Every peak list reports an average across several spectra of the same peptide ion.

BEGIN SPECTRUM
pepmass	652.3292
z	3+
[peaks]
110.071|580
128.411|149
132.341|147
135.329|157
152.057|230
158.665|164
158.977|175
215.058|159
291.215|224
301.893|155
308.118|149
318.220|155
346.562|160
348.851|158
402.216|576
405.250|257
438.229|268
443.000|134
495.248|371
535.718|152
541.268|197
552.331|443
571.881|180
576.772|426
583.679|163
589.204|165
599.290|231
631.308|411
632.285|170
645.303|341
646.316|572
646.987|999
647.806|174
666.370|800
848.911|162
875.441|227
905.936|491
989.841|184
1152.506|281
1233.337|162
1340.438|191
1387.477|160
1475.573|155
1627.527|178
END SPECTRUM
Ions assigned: 291.215 y1, 405.250 y2, 552.331 y3, 666.370 y4, 402.216 y5^2, 848.911 y11^2, 875.441 b5, 438.229 b5^2, 495.248 b6^2, 576.772 b7^2, 645.303 b8^2, 646.316 prec-H2O^3, 110.071 imm H
Possible peptides:
1. (+144.10)-NNK(+144.10)DDNYHNFNK(+144.10)	firm, 99%
Modified residues: an iTRAQ 4-plex tag on the N-terminus, an iTRAQ 4-plex tag on K3 and an iTRAQ 4-plex tag on K12; Formula: C76[13C]9H127N24[15N]3O26; Explained intensity: 44%; Bond coverage: 8 of 11

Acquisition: The sample derives from Plasmodium falciparum. The experiment used HCD for fragmentation.